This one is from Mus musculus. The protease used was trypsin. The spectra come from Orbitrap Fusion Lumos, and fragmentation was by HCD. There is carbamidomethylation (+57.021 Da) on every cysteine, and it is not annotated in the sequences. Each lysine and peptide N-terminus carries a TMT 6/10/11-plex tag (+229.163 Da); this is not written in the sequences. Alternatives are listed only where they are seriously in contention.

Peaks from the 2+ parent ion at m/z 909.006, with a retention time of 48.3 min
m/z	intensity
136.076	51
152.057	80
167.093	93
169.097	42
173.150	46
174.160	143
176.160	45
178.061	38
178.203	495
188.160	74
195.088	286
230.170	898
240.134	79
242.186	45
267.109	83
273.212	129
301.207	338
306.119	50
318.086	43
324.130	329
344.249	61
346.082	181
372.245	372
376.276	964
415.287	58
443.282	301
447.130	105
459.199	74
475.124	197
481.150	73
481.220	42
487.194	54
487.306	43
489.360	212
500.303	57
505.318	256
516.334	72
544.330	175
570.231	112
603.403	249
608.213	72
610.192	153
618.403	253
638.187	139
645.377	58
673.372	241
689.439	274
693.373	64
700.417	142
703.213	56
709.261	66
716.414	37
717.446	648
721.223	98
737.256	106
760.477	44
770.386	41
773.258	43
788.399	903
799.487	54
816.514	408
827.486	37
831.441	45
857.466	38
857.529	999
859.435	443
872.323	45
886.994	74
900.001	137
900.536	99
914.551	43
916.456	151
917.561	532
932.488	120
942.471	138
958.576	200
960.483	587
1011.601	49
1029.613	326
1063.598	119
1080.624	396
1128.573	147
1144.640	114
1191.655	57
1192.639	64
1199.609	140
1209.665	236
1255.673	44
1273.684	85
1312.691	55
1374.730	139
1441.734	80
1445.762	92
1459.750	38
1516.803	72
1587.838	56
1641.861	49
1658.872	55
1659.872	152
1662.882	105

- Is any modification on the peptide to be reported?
  Negative.

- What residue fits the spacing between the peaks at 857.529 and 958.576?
  The interval measures 101.047 and matches threonine (T), residue mass 101.048.

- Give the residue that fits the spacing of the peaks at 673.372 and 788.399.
  The gap is 115.027, which matches aspartate (D), residue mass 115.027.

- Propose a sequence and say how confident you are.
  AAATEDATPAALEK
Assignment confidence: secure, 99%
Other contenders: none found

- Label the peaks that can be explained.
  y1	376.28
y2	505.32
y3	618.40
y4	689.44
y5	760.48
y6	857.53
y7	958.58
y8	1029.61
y9	1144.64
y10	1273.68
y11	1374.73
y12	1445.76
y13	1516.80
b1	301.21
b2	372.25
b3	443.28
b4	544.33
b5	673.37
b6	788.40
b7	859.44
b8	960.48
b10	1128.57
b11	1199.61
b12	1312.69
b13	1441.73
y2-H2O	487.31
y8-H2O	1011.60
y10-H2O	1255.67
b6-H2O	770.39
b8-H2O	942.47
a1	273.21
a2	344.25
a3	415.29
a4	516.33
a5	645.38
a7	831.44
a8	932.49
precursor-H2O++	900.00
int. PA	169.10
int. PAA	240.13
tag ion	230.17

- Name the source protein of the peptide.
  Hepatic sodium/bile acid cotransporter (Slc10a1, O08705), residues 323 to 336.

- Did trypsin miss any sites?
  None were missed.